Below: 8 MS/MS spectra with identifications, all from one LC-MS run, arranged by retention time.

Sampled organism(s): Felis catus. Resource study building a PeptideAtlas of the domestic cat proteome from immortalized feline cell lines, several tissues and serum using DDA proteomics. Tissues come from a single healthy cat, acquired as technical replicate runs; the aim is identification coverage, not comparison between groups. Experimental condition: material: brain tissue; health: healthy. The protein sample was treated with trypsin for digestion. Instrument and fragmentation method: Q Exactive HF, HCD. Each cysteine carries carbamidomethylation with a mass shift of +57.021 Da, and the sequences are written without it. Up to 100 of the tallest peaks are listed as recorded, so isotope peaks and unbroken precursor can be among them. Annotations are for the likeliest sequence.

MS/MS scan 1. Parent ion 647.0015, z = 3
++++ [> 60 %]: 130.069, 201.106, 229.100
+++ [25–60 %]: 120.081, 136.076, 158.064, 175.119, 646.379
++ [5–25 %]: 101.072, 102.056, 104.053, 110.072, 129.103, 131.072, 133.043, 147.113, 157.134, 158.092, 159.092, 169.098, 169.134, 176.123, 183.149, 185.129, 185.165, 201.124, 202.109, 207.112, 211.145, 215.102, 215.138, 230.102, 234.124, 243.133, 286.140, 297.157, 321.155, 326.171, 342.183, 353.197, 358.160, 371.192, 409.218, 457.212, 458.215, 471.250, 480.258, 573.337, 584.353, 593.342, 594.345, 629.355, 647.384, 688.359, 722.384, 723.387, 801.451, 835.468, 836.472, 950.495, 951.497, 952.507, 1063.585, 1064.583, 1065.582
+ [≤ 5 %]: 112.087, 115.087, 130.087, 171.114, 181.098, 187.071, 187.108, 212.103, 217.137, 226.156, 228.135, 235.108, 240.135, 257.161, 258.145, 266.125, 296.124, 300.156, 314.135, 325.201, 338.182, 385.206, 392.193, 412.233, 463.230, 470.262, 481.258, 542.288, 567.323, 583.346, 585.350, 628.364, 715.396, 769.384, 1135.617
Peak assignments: 175.119 is y1 | 573.337 is y5 | 688.359 is y6 | 801.451 is y7 | 257.161 is b2 | 583.346 is b6 | 158.092 is y1-NH3 | 240.135 is b2-NH3 | 120.081 is b2-H2O²⁺ | 101.072 is Imm-Q | 102.056 is Imm-E | 104.053 is Imm-M | 112.087 is Imm-R-NH3 | 136.076 is Imm-Y | 176.123 is y1 iso1
ID: KQVVAGMNYFLDVEIGR - 0.90

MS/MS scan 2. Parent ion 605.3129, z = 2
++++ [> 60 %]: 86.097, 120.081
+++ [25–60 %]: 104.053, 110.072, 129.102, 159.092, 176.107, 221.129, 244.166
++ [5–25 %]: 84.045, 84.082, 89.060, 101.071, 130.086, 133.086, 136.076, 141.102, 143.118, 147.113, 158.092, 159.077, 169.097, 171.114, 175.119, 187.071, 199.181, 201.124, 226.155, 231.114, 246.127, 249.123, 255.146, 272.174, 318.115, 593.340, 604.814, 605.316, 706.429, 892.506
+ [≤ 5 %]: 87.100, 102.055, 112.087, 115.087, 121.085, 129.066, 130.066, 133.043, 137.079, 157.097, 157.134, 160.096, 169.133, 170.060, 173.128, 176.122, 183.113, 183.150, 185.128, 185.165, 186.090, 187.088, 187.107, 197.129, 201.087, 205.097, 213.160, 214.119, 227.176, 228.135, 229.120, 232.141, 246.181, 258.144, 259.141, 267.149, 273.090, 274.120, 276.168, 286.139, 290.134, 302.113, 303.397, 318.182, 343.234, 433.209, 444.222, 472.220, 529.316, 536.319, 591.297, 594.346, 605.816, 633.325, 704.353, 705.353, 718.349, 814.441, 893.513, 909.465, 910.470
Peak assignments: 175.119 is y1 | 276.168 is y2 | 536.319 is y4 | 593.340 is y5 | 706.429 is y6 | 892.506 is y7 | 187.071 is b2 | 318.115 is b3 | 158.092 is y1-NH3 | 259.141 is y2-NH3 | 159.077 is a2 | 143.118 is internal-IG-CO | 171.114 is internal-IG | 205.097 is internal-GF | 318.182 is internal-IGF | 86.097 is Imm-L/I | 104.053 is Imm-M | 112.087 is Imm-R-NH3 | 120.081 is Imm-F | 159.092 is Imm-W | 87.100 is Imm-L/I iso1 | 121.085 is Imm-F iso1 | 160.096 is Imm-W iso1 | 176.122 is y1 iso1 | 594.346 is y5 iso1 | 893.513 is y7 iso1
ID: DAMWIGFITR - 0.99

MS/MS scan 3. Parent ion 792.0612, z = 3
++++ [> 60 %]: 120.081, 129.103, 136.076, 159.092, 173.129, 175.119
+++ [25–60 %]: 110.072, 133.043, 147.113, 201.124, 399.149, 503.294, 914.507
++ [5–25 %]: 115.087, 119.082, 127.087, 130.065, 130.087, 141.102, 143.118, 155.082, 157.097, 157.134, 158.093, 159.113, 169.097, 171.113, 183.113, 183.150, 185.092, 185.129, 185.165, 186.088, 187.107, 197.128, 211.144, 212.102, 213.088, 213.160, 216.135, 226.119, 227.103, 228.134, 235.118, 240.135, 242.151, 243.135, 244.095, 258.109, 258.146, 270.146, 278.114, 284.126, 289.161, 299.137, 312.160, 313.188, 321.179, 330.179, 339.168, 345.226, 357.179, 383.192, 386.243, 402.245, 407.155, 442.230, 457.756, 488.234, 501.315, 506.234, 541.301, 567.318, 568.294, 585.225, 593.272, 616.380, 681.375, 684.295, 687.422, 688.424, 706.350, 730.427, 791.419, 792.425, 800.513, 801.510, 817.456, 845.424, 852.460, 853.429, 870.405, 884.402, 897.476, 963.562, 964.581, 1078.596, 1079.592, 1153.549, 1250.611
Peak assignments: 147.113 is y1 | 321.179 is y3 | 567.318 is y5 | 852.460 is y7 | 1153.549 is y10 | 1250.611 is y11 | 185.129 is b2 | 313.188 is b3 | 442.230 is b4 | 541.301 is b5 | 129.103 is y1-H2O | 130.087 is y1-NH3 | 216.135 is y2-H2O | 157.134 is a2 | 120.081 is Imm-F | 159.092 is Imm-W
ID: AIQEVVADGAGLPGEDWVFVSSK - 0.99

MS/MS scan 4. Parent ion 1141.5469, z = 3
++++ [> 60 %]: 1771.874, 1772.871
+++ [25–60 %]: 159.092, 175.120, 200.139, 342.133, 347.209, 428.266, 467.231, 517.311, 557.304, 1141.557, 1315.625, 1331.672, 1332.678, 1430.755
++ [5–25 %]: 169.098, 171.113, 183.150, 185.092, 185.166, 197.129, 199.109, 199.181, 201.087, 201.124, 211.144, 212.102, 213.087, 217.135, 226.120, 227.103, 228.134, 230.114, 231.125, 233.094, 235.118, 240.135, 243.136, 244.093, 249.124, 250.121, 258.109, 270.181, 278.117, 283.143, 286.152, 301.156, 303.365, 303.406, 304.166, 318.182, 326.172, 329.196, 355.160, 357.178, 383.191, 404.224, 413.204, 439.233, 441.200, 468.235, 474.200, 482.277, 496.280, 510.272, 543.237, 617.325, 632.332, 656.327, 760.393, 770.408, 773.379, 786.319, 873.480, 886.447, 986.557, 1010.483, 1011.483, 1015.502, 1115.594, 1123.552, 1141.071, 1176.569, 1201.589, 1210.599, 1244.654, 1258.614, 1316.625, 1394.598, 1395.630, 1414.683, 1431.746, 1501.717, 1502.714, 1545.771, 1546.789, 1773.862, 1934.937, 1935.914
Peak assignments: 175.120 is y1 | 428.266 is y4 | 557.304 is y5 | 773.379 is y7 | 886.447 is y8 | 1015.502 is y9 | 1201.589 is y10 | 1258.614 is y11 | 1315.625 is y12 | 1414.683 is y13 | 1501.717 is y14 | 211.144 is b2 | 656.327 is b6 | 1010.483 is b9 | 1123.552 is b10 | 183.150 is a2 | 270.181 is a3 | 1141.557 is prec³⁺ | 326.172 is internal-LPD | 342.133 is internal-DPE | 355.160 is internal-PEQ | 383.191 is internal-EPVG | 441.200 is internal-DEPV | 474.200 is internal-DPFN | 543.237 is internal-PSKDD | 159.092 is Imm-W | 1011.483 is b9 iso1 | 1316.625 is y12 iso1 | 1502.714 is y14 iso1
ID: IPSKDDPEQLPDPFNDLSVGGWEITDEPVGR - 0.99

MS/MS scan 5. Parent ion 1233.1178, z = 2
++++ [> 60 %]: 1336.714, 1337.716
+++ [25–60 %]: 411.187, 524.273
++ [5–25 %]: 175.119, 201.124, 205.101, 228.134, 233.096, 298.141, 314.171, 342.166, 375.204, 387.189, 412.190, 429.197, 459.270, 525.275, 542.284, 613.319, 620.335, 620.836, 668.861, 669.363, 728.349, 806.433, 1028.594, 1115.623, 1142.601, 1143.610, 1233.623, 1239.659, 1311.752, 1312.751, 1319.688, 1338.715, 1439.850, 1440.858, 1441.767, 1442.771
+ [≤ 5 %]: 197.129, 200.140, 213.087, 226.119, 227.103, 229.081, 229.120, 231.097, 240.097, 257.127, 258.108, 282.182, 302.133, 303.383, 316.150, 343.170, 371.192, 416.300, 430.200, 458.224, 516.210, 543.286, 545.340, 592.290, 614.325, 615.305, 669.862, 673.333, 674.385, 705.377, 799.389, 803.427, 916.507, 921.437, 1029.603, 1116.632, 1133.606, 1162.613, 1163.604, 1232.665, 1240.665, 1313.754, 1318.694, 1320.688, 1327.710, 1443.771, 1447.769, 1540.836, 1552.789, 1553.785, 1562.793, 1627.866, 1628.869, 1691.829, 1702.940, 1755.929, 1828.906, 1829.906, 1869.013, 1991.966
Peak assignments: 175.119 is y1 | 806.433 is y6 | 1133.606 is y9 | 1447.769 is y12 | 1562.793 is y13 | 1691.829 is y14 | 1828.906 is y15 | 1991.966 is y16 | 228.134 is b2 | 375.204 is b3 | 1115.623 is y9-H2O | 200.140 is a2 | 1116.632 is y9-H2O iso1 | 1829.906 is y15 iso1
ID: NIFVYHEDGKEIVDWFNALR - 0.90

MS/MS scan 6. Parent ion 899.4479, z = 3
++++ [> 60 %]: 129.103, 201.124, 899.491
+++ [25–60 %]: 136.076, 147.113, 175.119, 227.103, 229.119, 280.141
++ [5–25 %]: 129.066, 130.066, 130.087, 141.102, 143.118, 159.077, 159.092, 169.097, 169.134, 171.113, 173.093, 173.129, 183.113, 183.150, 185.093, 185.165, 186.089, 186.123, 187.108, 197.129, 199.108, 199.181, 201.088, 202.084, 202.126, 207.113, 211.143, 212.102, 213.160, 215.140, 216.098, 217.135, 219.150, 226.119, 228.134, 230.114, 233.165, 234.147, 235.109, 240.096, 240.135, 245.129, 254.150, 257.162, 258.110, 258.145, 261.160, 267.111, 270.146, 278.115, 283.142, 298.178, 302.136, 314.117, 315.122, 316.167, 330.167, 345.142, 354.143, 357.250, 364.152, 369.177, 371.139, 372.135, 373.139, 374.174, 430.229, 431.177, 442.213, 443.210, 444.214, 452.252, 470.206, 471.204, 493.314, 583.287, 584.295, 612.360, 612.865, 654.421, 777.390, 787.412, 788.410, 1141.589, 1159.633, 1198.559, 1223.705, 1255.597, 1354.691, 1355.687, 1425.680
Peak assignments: 147.113 is y1 | 493.314 is y4 | 1141.589 is y10 | 229.119 is b2 | 330.167 is b3 | 129.103 is y1-H2O | 130.087 is y1-NH3 | 369.177 is b4-H2O | 201.124 is a2 | 212.102 is internal-TGA-H2O | 228.134 is internal-GAV | 230.114 is internal-TGA | 240.135 is internal-AVS-H2O | 258.145 is internal-AVS | 364.152 is internal-EAY | 374.174 is internal-PEF | 136.076 is Imm-Y | 202.126 is a2 iso1
ID: DITGAVSNPEFFNYGVEAYEAFKK - 0.90

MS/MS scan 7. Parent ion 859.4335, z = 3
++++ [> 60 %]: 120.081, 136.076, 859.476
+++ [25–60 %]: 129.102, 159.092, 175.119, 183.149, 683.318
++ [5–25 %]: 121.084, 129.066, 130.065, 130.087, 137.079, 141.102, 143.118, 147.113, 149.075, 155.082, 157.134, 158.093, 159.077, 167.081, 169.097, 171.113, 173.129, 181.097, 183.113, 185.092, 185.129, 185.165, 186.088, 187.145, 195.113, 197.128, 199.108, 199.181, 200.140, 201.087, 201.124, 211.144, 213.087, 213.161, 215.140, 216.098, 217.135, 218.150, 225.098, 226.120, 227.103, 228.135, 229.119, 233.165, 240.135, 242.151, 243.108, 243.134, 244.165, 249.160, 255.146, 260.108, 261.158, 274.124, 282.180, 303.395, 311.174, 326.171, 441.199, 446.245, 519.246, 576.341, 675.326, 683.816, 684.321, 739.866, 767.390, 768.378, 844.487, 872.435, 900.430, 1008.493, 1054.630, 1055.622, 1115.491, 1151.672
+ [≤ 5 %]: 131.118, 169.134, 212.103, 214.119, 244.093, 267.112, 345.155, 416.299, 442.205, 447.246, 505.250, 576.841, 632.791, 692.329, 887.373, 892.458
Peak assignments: 175.119 is y1 | 416.299 is y3 | 844.487 is y7 | 1054.630 is y9 | 1151.672 is y10 | 576.341 is y10²⁺ | 887.373 is b7 | 1115.491 is b9 | 158.093 is y1-NH3 | 200.140 is y3-NH3²⁺ | 282.180 is internal-PLA | 120.081 is Imm-F | 136.076 is Imm-Y | 159.092 is Imm-W | 121.084 is Imm-F iso1 | 137.079 is Imm-Y iso1 | 576.841 is y10²⁺ iso1
ID: FSEAEHWLDYFPPLAIEDLKR - 0.90

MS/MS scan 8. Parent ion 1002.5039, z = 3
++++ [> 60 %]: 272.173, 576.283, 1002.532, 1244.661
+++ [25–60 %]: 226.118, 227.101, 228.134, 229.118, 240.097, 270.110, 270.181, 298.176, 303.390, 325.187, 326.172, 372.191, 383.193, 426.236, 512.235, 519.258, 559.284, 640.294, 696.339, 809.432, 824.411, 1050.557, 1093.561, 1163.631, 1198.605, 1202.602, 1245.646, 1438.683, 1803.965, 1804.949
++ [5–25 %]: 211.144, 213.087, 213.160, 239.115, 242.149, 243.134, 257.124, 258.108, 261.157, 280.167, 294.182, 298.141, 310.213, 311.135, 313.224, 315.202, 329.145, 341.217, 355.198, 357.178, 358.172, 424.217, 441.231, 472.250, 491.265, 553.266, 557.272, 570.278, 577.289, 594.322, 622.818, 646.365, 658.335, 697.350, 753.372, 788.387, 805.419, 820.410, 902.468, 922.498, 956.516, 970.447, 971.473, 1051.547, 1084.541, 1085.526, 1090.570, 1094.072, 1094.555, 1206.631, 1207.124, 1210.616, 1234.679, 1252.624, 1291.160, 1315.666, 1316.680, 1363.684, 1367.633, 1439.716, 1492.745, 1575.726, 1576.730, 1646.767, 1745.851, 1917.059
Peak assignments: 272.173 is y2 | 472.250 is y4 | 559.284 is y5 | 696.339 is y6 | 809.432 is y7 | 922.498 is y8 | 1050.557 is y9 | 1163.631 is y10 | 1234.679 is y11 | 1492.745 is y13 | 1803.965 is y16 | 902.468 is y16²⁺ | 1917.059 is y17 | 1093.561 is y20²⁺ | 1206.631 is y22²⁺ | 298.176 is b3 | 426.236 is b4 | 594.322 is b6 | 820.410 is b8 | 1202.602 is b12 | 280.167 is b3-H2O | 270.181 is a3 | 270.110 is internal-PGD | 298.141 is internal-APE | 325.187 is internal-PVQ | 326.172 is internal-DLP | 383.193 is internal-PGDL | 441.231 is internal-PTIE | 570.278 is internal-PTIEE | 1207.124 is y22²⁺ iso1
ID: TPVQPAPEPGDLPTIEEALQIIHSAEPR - 0.90